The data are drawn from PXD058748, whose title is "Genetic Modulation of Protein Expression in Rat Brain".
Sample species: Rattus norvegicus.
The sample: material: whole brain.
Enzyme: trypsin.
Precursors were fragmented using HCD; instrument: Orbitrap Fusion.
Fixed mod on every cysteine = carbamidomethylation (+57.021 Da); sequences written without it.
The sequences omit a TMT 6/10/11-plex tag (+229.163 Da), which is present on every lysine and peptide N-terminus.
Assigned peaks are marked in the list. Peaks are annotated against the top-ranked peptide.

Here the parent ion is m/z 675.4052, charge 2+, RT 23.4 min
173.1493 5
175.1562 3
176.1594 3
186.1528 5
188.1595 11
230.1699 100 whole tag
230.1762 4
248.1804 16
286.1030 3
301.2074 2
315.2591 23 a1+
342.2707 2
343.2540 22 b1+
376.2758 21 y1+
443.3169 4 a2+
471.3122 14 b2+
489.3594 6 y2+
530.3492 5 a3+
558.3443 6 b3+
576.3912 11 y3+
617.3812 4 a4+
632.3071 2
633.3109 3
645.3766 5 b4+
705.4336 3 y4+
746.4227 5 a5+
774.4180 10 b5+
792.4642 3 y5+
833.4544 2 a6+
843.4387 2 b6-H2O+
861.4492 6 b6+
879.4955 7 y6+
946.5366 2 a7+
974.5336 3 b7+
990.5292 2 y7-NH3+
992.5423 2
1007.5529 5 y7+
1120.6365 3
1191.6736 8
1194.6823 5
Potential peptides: {"IQSSESLK": "99%"}
Formula: C53[13C]8H106N12[15N]2O19 | Calculated monoisotopic mass: 1348.7968 Da | Bonds covered: 7 of 7 | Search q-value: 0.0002 | From protein: RIKEN cDNA D430041D05 gene like (G2, A0A8I6GJS5) | Organism: Rattus norvegicus | Residues whose order the peaks leave open: none